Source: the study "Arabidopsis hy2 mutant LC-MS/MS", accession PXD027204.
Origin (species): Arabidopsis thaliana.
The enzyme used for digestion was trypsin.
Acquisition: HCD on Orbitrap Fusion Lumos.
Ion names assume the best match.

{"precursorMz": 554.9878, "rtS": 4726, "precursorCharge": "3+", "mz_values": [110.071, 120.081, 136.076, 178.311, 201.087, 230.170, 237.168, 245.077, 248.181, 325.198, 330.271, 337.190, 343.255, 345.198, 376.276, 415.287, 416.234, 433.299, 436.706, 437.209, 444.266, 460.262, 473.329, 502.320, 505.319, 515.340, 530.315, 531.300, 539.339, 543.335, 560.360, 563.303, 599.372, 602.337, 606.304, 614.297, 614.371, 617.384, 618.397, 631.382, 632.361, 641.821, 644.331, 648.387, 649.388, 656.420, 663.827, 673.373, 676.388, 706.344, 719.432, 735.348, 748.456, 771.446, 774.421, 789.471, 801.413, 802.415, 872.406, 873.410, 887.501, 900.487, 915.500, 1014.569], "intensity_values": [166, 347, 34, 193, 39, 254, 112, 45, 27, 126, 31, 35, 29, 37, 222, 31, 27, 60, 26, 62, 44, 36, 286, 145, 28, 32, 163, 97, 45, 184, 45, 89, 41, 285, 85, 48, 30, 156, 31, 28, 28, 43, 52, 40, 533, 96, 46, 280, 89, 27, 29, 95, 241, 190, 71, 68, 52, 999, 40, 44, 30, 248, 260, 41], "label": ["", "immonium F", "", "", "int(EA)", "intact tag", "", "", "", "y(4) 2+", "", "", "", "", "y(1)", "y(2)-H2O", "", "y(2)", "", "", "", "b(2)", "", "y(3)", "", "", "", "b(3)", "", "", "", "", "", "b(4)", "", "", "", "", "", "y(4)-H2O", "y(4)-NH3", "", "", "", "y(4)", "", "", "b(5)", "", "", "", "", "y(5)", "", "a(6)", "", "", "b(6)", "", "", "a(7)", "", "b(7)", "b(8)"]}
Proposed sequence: [+229.1629]-TEAAAEIVFS[-18.0106]GK[+229.1629]
Assignment confidence: 90%
Modifications: a TMT 6/10/11-plex tag on the N-terminus, dehydration on S10 and a TMT 6/10/11-plex tag on K12 | Elemental formula: C70[13C]8H125N15[15N]2O22 | Theoretical neutral mass: 1661.9394 Da | Precursor mass error: +1.3 ppm | Matched intensity: 56% | Cleavages seen: 10 of 11 | Precursor neutral mass: 1661.942 Da | Residues the ladder does not order: T1-E2